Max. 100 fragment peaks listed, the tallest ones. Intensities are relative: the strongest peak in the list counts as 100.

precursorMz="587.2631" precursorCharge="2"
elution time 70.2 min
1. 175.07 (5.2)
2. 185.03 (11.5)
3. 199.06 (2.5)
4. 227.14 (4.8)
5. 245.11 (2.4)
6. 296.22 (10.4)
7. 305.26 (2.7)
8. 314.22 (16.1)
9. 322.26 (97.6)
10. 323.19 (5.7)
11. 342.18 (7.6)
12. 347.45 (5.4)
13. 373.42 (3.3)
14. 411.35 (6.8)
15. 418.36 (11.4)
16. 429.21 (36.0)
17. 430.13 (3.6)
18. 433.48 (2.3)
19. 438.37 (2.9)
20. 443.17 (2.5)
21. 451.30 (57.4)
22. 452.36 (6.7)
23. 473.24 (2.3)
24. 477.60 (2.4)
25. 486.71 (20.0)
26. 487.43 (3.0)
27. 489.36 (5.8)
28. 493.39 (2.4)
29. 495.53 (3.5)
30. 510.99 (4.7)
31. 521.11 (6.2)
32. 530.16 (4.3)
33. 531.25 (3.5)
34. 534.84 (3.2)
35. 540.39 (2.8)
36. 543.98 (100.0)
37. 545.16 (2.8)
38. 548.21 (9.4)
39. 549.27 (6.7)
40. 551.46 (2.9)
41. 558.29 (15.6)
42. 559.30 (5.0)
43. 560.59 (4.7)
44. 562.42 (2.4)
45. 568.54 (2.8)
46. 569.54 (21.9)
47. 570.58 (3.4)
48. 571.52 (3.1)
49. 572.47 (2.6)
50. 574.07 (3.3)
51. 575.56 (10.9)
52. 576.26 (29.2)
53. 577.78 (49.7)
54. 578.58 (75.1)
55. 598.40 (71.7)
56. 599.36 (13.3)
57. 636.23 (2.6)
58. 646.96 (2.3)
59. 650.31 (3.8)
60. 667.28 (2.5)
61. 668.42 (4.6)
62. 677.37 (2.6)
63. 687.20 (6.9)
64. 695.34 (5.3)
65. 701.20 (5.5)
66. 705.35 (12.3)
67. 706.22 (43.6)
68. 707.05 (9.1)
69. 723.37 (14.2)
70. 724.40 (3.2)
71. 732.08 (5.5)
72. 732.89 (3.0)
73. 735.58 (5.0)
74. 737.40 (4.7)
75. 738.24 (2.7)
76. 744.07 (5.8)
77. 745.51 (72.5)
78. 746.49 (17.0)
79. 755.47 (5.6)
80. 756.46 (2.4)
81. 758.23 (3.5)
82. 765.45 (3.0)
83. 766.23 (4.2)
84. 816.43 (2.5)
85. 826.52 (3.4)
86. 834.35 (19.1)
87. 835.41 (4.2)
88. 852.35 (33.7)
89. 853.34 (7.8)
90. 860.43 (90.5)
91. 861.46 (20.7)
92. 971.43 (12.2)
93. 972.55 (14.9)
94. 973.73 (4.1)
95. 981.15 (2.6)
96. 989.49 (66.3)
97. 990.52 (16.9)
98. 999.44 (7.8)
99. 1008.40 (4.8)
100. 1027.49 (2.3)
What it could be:
  SPEDFFEFR - firm
PTMs: none; Chemical formula: C55H72N12O17; Calculated mass: 1172.5138 Da; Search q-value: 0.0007; Observed mass: 1172.512 Da; Order taken from the database: none
Peak assignments: 185.03: b2; 296.22: b3-H2O; 305.26: y2-NH3; 314.22: b3; 322.26: y2; 429.21: b4; 430.13: b4 M+1; 451.30: y3; 452.36: y3 M+1; 543.98: y8^2; 558.29: b5-H2O; 559.30: b5-H2O M+1; 576.26: b5; 578.58: p-H2O^2; 598.40: y4; 599.36: y4 M+1; 705.35: b6-H2O; 723.37: b6; 724.40: b6 M+1; 745.51: y5; 746.49: y5 M+1; 834.35: b7-H2O; 835.41: b7-H2O M+1; 852.35: b7; 853.34: b7 M+1; 860.43: y6; 861.46: y6 M+1; 971.43: a8 or y7-H2O; 972.55: y7-NH3; 973.73: y7-NH3 M+1; 989.49: y7; 990.52: y7 M+1; 999.44: b8

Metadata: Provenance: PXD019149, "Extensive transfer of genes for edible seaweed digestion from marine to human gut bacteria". Sample organism: Bacteroides thetaiotaomicron. Peptides were produced with trypsin as the protease. The instrument in this experiment was LTQ Orbitrap Classic; ions were fragmented by CID. The fragment scans are low resolution (about ±0.5 m/z).